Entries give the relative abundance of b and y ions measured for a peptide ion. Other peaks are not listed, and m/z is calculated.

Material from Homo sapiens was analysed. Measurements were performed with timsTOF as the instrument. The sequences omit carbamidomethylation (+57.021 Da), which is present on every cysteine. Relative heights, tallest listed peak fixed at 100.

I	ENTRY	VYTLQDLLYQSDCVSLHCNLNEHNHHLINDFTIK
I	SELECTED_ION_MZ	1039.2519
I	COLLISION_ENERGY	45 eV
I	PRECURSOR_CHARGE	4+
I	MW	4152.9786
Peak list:
* 364.19, 100 = b3+
* 477.27, 64 = b4+
* 676.36, 85 = y11++
* 744.89, 10 = y12++
* 833.44, 76 = b7+
* 946.52, 29 = b8+
* 963.55, 100 = y8+
* 1128.54, 64 = y18++
* 1228.60, 98 = y20++
END

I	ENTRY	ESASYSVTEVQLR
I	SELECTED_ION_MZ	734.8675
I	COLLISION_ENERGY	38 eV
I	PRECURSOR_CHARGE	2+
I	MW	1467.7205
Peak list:
* 375.15, 61 = b4+
* 416.26, 39 = y3+
* 515.33, 46 = y4+
* 625.25, 78 = b6+
* 644.37, 52 = y5+
* 745.42, 80 = y6+
* 844.49, 100 = y7+
* 931.52, 69 = y8+
* 1094.58, 61 = y9+
* 1181.53, 17 = b11+
* 1181.62, 9 = y10+
* 1252.65, 36 = y11+
END

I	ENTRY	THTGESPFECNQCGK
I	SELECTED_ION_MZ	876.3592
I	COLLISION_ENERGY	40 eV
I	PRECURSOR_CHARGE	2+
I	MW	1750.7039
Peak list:
* 340.16, 49 = b3+
* 492.22, 85 = y4+
* 526.23, 62 = b5+
* 613.26, 68 = b6+
* 766.30, 100 = y6+
* 1226.49, 21 = y10+
END

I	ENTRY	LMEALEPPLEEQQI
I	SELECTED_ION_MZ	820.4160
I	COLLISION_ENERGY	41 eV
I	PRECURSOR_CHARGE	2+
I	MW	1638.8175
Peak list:
* 245.13, 63 = b2+
* 374.17, 90 = b3+
* 388.22, 75 = y3+
* 445.21, 51 = b4+
* 558.30, 77 = b5+
* 646.30, 21 = y5+
* 687.34, 100 = b6+
* 784.39, 30 = b7+
* 856.44, 66 = y7+
* 881.44, 52 = b8+
* 953.49, 68 = y8+
* 994.53, 69 = b9+
* 1082.54, 40 = y9+
* 1380.67, 20 = b12+
END